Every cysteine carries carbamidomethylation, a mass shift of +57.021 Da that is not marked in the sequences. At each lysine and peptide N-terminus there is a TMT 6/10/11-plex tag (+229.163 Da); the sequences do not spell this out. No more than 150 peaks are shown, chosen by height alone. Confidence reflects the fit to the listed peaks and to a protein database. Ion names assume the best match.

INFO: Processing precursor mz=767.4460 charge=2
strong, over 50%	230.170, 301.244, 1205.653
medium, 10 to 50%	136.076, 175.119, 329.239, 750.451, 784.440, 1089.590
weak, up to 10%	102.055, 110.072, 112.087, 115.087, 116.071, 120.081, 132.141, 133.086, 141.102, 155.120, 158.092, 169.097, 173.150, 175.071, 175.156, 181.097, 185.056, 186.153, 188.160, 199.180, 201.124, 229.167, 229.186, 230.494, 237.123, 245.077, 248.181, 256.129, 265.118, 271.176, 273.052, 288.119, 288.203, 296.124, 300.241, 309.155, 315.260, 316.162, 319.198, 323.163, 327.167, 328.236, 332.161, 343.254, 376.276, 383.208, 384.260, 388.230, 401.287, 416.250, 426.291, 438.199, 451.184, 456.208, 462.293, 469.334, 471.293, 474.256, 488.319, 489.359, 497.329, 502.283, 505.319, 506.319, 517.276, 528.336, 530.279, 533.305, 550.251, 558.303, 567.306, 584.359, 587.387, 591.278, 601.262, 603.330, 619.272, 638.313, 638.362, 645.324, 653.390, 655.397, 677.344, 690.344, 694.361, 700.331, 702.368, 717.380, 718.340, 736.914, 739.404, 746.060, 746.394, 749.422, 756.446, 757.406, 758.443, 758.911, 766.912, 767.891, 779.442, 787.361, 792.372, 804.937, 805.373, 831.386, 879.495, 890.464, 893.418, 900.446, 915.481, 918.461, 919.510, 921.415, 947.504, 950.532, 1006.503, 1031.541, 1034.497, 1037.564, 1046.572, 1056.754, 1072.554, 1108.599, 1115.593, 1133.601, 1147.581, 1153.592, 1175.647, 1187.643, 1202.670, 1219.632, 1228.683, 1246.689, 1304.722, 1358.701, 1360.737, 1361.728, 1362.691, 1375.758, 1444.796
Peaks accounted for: E immonium at 102.055, R-NH3 immonium at 112.087, Y immonium at 136.076, internal PA-CO at 141.102, y1-NH3 at 158.092, internal PA at 169.097, y1 at 175.119, internal SL at 201.124, cleaved tag at 230.170, internal PAS at 256.129, y2-NH3 at 271.176, internal SAE at 288.119, y2 at 288.203, a1 at 301.244, internal PASA at 327.167, b1 at 329.239, y3-NH3 at 384.260, y3 at 401.287, b2 at 426.291, internal SAEY at 451.184, internal PASAE at 456.208, a3 at 469.334, y4-NH3 at 471.293, y4 at 488.319, b3 at 497.329, b4 at 584.359, y5 at 587.387, y11++ at 603.330, internal PASAEY at 619.272, b5 at 655.397, y6 at 750.451, a6 at 756.446, precursor-H2O++ at 758.443, b6 at 784.440, y7 at 879.495, a7 at 919.510, b7 at 947.504, y8 at 950.532, y9 at 1037.564, b8 at 1046.572, y10 at 1108.599, b9-H2O at 1115.593, b9 at 1133.601, y11-H2O at 1187.643, y11 at 1205.653, b10-H2O at 1228.683, b10 at 1246.689
Top hit: VPASAEYVSLIR (prob. 0.99)
Calculated monoisotopic mass: 1532.8765 Da
Precursor mass error: +0.6 ppm
Matched intensity: 70%
Backbone bonds with an ion: 11 of 11
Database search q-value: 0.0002

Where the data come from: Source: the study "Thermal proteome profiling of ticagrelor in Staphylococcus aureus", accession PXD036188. The sample was prepared from Staphylococcus aureus. Experimental condition: tmt mix: ticagrelor doses and temperatures (2D thermal proteome profiling). Proteolysis was carried out with trypsin. The peptides were measured on Q Exactive.